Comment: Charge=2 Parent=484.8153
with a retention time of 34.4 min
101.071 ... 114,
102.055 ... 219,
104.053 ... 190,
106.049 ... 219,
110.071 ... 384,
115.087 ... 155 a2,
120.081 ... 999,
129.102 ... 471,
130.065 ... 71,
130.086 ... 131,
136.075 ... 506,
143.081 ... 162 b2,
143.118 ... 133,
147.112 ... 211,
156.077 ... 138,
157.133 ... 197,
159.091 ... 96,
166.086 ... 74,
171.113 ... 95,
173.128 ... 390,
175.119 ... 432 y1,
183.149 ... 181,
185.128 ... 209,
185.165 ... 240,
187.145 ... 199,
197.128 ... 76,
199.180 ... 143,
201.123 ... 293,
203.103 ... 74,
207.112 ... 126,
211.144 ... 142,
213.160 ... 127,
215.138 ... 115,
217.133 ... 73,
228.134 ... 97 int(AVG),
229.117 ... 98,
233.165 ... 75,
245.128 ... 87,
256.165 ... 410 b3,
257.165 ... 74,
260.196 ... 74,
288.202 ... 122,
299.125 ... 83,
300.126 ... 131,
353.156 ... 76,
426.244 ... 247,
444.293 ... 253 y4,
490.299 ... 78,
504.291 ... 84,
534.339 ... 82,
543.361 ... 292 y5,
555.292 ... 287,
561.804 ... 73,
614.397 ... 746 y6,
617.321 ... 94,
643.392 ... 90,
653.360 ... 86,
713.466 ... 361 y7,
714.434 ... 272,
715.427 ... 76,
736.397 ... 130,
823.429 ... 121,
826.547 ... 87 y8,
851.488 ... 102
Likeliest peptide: AALVAVGIVR - 99%
Mods: none
Molecular formula: C44H81N13O11
Monoisotopic mass: 967.6179 Da
Bond coverage: 6 of 9
Order not shown by the fragments: G7-V9

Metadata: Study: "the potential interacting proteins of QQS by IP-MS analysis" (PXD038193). The sample was sourced from Arabidopsis thaliana. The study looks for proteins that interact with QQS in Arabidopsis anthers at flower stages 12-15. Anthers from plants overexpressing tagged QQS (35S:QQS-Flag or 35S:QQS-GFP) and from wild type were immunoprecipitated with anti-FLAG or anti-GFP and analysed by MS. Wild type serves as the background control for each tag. Conditions of this sample: material: anthers; time: flower stage 12-15; genotype: QQS overexpression (35S:QQS-GFP); extract: anti-GFP immunoprecipitation. The protein sample was treated with trypsin for digestion. Fragmentation was carried out by HCD, with LTQ as the instrument.